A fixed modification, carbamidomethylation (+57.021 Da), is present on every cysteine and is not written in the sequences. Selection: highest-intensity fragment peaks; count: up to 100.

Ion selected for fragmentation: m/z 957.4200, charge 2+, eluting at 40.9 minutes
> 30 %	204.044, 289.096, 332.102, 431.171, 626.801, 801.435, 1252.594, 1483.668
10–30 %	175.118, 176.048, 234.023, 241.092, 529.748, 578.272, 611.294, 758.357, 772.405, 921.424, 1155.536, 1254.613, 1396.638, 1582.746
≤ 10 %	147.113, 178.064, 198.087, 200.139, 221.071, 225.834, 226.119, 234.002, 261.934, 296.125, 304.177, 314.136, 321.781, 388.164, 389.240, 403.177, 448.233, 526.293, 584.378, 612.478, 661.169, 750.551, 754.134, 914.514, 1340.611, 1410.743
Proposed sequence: [+43.0058]-CQVSGSPPHYFYWSR
How sure: 0.99
Formula: C87H116N24O24S
Precursor mass error: -3.2 ppm
Explained intensity: 65%
From protein: Basement membrane-specific heparan sulfate proteoglycan core protein (HSPG2, P98160)
Protein positions: 1698-1712
Measured neutral mass: 1912.825 Da
Order not fixed by the main ion series: G5-S6, W13-S14
Fragment annotation: 175.118 -> y1, 176.048 -> a1, 204.044 -> b1, 332.102 -> b2, 403.177 -> a3, 431.171 -> b3, 448.233 -> y3, 529.748 -> y7++, 578.272 -> y8++, 611.294 -> y4, 626.801 -> y9++, 758.357 -> y5, 921.424 -> y6, 1155.536 -> y8, 1252.594 -> y9, 1396.638 -> y11, 1483.668 -> y12, 1582.746 -> y13

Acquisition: In terms of species, the sample is from Homo sapiens. Recorded for this sample: material: lung tissue; clinical group: lung squamous cell carcinoma tumor; method: label-free LC-MS/MS, Q Exactive, basic reversed-phase fractionation; fraction: bRPLC fraction 04. Cleaved with trypsin. Precursors were fragmented using HCD.